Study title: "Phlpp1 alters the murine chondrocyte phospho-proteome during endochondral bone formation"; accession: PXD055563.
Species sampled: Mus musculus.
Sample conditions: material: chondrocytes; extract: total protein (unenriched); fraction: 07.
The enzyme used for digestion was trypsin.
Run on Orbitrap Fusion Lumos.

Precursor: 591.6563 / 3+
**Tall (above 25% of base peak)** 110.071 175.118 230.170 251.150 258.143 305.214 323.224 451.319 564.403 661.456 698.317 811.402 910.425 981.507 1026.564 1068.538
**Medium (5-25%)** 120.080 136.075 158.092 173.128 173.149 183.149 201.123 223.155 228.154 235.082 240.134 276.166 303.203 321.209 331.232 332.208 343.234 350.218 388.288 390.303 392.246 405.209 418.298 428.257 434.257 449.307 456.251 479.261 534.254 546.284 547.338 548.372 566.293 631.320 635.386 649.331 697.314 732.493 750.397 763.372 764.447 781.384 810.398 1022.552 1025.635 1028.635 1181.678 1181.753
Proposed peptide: HLVESTNEMAPLK[+304.2071] [high, 99%]
Modified residues: a TMTpro tag on K13 | Monoisotopic mass: 1771.9463 Da | Error: +0.4 ppm | Intensity explained: 39% | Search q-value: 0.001 | Residues whose order the peaks leave open: H1-L2, T6-N7
Fragment matches: immonium H at 110.071 | a2 at 223.155 | b4++ at 240.134 | b2 at 251.150 | cleaved tag at 305.214 | y3++ at 331.232 | b3-H2O at 332.208 | b3 at 350.218 | y1 at 451.319 | b4 at 479.261 | y2 at 564.403 | b5 at 566.293 | b6-H2O at 649.331 | y3 at 661.456 | y4 at 732.493 | b7-H2O at 763.372 | b7 at 781.384 | b8 at 910.425